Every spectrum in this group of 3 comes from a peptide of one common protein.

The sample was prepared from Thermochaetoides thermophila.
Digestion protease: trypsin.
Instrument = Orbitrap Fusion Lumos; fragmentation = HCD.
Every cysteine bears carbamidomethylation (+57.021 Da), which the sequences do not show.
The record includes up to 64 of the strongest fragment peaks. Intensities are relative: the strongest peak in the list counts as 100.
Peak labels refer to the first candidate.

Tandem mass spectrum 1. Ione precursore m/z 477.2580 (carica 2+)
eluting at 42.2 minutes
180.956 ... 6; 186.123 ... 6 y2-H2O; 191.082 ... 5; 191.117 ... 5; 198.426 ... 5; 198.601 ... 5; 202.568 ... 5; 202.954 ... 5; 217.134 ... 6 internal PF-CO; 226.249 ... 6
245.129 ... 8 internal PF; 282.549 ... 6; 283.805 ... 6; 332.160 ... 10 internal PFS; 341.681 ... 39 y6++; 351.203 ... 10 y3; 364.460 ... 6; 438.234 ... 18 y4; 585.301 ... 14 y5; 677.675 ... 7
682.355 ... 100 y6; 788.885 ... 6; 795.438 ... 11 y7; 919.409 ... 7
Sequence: SALPFSFGK [99%]

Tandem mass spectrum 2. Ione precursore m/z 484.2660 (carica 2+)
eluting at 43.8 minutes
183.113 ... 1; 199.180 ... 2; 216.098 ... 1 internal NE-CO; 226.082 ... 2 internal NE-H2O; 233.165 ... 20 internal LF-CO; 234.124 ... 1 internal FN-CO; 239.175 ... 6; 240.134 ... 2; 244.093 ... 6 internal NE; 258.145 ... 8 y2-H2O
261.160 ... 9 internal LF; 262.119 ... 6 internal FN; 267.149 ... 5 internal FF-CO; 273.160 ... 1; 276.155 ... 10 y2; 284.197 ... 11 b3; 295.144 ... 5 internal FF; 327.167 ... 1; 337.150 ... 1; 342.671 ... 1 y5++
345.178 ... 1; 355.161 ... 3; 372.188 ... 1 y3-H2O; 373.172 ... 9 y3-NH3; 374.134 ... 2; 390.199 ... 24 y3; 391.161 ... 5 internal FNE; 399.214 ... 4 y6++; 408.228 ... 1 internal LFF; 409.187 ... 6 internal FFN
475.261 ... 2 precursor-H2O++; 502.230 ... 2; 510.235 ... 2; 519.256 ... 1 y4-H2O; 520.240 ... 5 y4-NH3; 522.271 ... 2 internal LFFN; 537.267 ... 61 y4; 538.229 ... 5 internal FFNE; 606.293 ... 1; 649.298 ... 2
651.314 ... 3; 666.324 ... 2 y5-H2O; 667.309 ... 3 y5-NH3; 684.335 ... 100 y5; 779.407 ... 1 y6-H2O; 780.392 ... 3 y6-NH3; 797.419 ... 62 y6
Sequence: GLLFFNEK [99%]

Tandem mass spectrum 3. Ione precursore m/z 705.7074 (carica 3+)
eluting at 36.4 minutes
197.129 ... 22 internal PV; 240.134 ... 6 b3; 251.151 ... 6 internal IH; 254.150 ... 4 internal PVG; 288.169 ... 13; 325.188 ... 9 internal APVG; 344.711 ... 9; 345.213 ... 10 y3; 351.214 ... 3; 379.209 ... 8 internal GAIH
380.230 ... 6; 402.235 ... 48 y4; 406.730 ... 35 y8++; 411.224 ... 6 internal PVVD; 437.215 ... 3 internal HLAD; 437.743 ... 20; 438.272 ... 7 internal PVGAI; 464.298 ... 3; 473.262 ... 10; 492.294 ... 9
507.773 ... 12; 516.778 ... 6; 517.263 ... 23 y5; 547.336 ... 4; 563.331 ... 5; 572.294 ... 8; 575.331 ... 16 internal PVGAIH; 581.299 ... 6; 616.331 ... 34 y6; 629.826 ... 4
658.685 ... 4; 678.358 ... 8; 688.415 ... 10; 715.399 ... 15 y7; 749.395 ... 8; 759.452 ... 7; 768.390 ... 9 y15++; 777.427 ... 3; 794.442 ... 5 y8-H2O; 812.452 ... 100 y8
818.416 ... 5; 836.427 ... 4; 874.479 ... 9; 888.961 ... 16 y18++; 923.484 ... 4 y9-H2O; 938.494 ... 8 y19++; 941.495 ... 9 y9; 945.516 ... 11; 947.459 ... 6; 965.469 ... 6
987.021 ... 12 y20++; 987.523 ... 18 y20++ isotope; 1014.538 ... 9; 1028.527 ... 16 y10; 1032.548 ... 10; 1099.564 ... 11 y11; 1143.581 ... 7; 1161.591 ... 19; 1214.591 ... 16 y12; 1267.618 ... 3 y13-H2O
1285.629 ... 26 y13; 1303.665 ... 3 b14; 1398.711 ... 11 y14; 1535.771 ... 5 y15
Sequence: AAPVGAIHLADASEPVVDGPTK [99%]

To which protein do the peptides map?
Meiotic expression up-regulated protein 6 PH domain-containing protein (CTHT_0073550, G0SHV9, Chaetomium thermophilum).

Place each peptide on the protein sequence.
GLLFFNEK (135-142), AAPVGAIHLADASEPVVDGPTK (146-167), SALPFSFGK (467-475).

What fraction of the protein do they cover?
The coverage comes to 39 of 578 residues, or 7%.